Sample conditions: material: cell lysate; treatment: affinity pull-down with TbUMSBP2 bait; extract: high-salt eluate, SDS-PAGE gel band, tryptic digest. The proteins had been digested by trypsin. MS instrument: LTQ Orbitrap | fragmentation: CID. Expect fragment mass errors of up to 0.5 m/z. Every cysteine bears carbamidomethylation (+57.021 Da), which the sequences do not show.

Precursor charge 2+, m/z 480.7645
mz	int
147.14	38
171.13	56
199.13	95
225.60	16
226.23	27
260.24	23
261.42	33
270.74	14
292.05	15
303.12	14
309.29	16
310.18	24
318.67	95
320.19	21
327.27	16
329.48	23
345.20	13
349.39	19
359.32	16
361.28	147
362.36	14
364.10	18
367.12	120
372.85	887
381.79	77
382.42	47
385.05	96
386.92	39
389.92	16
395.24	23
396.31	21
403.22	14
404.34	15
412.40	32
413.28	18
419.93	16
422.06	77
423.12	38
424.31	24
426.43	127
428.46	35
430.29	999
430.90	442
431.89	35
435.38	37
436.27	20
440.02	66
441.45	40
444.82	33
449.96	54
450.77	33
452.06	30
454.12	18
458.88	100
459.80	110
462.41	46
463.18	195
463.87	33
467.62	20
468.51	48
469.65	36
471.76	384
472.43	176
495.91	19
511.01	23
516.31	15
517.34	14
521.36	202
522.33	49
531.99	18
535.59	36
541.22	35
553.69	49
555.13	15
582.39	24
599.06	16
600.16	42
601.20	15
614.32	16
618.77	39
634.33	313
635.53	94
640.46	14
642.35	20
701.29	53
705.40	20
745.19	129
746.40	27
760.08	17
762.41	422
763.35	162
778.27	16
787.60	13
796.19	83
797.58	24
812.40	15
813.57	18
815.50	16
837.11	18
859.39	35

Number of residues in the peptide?
The peptide has 8 residues.

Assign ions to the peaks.
y1 (147.14) | y2 (260.24) | y3 (361.28) | y4 (521.36) | y5 (634.33) | y6 (762.41) | y7 (859.39) | y7++ (430.29) | b2 (199.13) | b6 (701.29) | y6-H2O++ (372.85) | b3-NH3 (310.18) | a2 (171.13) | precursor-H2O++ (471.76) | y3 isotope (362.36) | y4 isotope (522.33) | y5 isotope (635.53) | y6 isotope (763.35)

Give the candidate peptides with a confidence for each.
TPQLCTLK
Reliability: very strong